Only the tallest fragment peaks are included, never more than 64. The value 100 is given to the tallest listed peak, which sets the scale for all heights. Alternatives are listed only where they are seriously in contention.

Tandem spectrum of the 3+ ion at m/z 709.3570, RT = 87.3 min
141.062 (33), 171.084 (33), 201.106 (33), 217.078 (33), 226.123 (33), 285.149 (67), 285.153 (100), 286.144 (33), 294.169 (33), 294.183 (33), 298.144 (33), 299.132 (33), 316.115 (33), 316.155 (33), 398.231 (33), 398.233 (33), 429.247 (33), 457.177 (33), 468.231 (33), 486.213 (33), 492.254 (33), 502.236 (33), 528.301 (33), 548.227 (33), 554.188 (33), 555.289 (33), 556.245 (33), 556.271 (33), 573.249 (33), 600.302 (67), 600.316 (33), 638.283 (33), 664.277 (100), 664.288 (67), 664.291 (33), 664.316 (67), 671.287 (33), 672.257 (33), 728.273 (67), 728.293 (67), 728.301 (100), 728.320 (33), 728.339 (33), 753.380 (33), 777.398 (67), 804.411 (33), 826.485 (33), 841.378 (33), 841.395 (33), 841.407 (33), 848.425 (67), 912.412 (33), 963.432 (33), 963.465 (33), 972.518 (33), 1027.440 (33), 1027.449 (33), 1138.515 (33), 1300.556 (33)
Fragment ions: 285.153 b3 | 600.302 b6 | 728.293 y6 | 294.183 y2 | 398.233 b4 | 556.245 y4 | 664.291 y6-CH4SO | 841.378 y7 | 912.412 y8 | 1027.440 y9 | 1300.556 y12
Rank 1: NAVLSDILGSEDALGDM[Oxidation]DFK (good)
Modifications: oxidation on M17; Monoisotopic mass: 2124.9885 Da; Precursor mass error: +28.5 ppm; Intensity explained: 21%; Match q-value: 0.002; Precursor neutral mass: 2125.049 Da; Order taken from the database: N1-V3, S5-D6, G9-E11, G15-D16, M17-D18, F19-K20

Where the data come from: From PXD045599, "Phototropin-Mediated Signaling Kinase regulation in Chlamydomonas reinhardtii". The sample was prepared from Chlamydomonas reinhardtii. Protease used: trypsin. The spectra were recorded on TripleTOF 5600.